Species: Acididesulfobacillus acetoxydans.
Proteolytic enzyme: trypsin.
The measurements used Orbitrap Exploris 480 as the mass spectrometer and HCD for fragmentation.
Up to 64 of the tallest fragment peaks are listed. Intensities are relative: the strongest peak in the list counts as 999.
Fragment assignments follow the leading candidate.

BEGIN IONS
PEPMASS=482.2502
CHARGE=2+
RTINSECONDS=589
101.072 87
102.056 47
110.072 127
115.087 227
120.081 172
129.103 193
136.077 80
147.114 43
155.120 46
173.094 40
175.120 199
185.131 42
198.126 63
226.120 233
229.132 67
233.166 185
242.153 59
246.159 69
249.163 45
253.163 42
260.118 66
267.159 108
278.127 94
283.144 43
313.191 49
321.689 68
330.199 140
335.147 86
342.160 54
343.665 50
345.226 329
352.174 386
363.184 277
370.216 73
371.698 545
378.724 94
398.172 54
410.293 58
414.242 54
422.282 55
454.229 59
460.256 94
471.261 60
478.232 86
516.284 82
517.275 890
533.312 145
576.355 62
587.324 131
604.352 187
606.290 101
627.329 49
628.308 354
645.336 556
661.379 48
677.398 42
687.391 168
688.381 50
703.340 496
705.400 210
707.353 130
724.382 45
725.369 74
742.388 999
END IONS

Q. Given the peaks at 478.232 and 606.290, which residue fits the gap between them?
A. A residue mass of 128.059, that of glutamine (Q), matches the observed gap of 128.058.

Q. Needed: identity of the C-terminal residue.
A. R, arginine.

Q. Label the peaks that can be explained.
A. 101.072 immonium Q; 102.056 immonium E; 120.081 immonium F; 175.120 y1; 233.166 a2; 343.665 y6-NH3++; 352.174 y6++; 478.232 y4; 606.290 y5; 703.340 y6

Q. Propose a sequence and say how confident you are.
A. FLPQSESR
Est. probability: 0.95
Next best: nothing close
Likely interfering peptide: KYLQATPQGDVAR (3+, m/z 482.93): 246.159 y2; 345.226 y3; 460.256 y4; 517.275 y5; 533.312 b4; 604.352 b5; 645.336 y6; 705.400 b6; 742.388 y7